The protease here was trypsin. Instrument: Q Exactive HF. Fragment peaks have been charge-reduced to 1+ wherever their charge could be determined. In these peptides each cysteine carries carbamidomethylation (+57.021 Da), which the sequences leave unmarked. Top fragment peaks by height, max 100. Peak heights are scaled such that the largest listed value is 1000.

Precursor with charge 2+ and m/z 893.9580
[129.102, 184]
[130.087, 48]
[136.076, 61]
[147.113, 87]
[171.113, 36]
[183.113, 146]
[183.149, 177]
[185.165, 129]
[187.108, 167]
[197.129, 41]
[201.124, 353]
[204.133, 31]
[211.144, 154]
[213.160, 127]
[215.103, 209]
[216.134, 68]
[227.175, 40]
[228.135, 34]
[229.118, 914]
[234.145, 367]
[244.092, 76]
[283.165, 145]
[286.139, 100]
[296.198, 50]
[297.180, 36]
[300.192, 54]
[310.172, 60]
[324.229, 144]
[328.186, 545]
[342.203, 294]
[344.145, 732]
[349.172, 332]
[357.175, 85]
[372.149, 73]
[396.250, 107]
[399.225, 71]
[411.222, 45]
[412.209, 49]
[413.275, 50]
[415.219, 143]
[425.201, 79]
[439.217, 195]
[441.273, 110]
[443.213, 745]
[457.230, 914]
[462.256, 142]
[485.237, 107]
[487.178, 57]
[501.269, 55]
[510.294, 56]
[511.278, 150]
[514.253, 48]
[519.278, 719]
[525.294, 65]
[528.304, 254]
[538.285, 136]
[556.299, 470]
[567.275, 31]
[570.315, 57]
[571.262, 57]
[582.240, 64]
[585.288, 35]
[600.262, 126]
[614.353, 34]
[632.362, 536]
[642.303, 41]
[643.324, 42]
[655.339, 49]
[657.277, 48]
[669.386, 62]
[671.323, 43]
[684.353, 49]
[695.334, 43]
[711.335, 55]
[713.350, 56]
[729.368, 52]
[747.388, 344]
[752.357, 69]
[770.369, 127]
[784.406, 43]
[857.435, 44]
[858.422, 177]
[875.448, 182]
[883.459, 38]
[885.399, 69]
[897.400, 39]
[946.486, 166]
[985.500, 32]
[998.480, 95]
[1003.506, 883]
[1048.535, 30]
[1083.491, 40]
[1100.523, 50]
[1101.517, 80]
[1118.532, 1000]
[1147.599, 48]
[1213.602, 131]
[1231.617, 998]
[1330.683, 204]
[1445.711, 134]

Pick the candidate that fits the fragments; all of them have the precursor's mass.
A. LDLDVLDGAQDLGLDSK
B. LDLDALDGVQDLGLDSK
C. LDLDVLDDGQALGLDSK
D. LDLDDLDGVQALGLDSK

The answer is LDLDVLDGAQDLGLDSK, option A. Matching b and y ions: 20 for A, 13 for B, 17 for C and 11 for D.

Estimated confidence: 99%
Marked peaks: 147.113 = y1, 234.145 = y2, 349.172 = y3, 462.256 = y4, 519.278 = y5, 632.362 = y6, 747.388 = y7, 875.448 = y8, 946.486 = y9, 1003.506 = y10, 1118.532 = y11, 1231.617 = y12, 1330.683 = y13, 1445.711 = y14, 229.118 = b2, 342.203 = b3, 457.230 = b4, 556.299 = b5, 669.386 = b6, 784.406 = b7, 129.102 = y1-H2O, 130.087 = y1-NH3, 216.134 = y2-H2O, 501.269 = y5-H2O, 614.353 = y6-H2O, 857.435 = y8-H2O, 858.422 = y8-NH3, 985.500 = y10-H2O, 1100.523 = y11-H2O, 1213.602 = y12-H2O, 439.217 = b4-H2O, 538.285 = b5-H2O, 201.124 = a2, 528.304 = a5, 171.113 = int. LG, 185.165 = int. VL-CO, 187.108 = int. DV-CO, 213.160 = int. VL, 215.103 = int. DV, 244.092 = int. QD, 286.139 = int. LDG, 328.186 = int. LDV, 344.145 = int. DLD, 357.175 = int. QDL, 372.149 = int. DGAQ, 399.225 = int. DLGL, 441.273 = int. LDVL, 443.213 = int. DLDV